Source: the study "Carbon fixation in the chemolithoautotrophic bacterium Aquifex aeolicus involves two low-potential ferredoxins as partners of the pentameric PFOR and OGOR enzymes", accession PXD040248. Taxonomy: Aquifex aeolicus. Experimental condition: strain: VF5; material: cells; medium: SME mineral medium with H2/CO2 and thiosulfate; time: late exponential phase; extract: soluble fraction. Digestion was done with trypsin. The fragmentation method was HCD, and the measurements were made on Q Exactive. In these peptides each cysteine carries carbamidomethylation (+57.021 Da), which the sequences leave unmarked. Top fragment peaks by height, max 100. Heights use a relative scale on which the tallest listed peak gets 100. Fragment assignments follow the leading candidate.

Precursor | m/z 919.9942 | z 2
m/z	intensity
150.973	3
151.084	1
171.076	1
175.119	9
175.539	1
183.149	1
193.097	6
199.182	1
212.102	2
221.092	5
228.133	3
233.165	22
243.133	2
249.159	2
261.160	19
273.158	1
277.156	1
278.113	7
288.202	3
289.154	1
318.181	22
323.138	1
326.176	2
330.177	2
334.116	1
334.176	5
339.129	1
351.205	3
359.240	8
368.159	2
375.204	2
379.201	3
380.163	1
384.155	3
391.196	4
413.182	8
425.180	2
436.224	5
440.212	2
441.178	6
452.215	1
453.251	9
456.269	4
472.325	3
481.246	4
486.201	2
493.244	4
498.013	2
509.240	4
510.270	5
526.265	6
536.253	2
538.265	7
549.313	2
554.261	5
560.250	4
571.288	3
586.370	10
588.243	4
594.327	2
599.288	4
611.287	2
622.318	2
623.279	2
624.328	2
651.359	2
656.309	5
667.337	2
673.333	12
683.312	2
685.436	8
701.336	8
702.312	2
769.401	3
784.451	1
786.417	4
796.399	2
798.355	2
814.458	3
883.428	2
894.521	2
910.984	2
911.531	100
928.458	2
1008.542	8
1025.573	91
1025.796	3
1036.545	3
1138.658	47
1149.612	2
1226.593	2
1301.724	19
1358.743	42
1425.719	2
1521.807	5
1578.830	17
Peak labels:
y1: 175.119
y2: 288.202
y3: 359.240
y4: 472.325
y5: 586.370
y6: 685.436
y8: 911.531
y8^2: 456.269
y9: 1025.573
y10: 1138.658
y11: 1301.724
y11^2: 651.359
y12: 1358.743
y13: 1521.807
y14: 1578.830
b2: 261.160
b3: 318.181
b4: 481.246
b5: 538.265
b6: 701.336
b8: 928.458
y9-NH3: 1008.542
b7-H2O: 796.399
a2: 233.165
a4: 453.251
a5: 510.270
a6: 673.333
p-H2O^2: 910.984
internal GY-CO: 193.097
internal NP: 212.102
internal GY: 221.092
internal IN: 228.133
internal YI-CO: 249.159
internal YI: 277.156
internal GYG: 278.113
internal LGY: 334.176
internal YGY: 384.155
internal YIN: 391.196
internal NPEV: 440.212
internal GYGY: 441.178
Assignment: FLGYGYINPEVNIAIR - confident, 99%
Calculated monoisotopic mass: 1837.9727 Da
Backbone bonds with an ion: 13 of 15
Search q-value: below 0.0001
Protein match: PUA domain-containing protein (aq_2071, O67850)
Position in protein: 48-63
Taxon: Aquifex aeolicus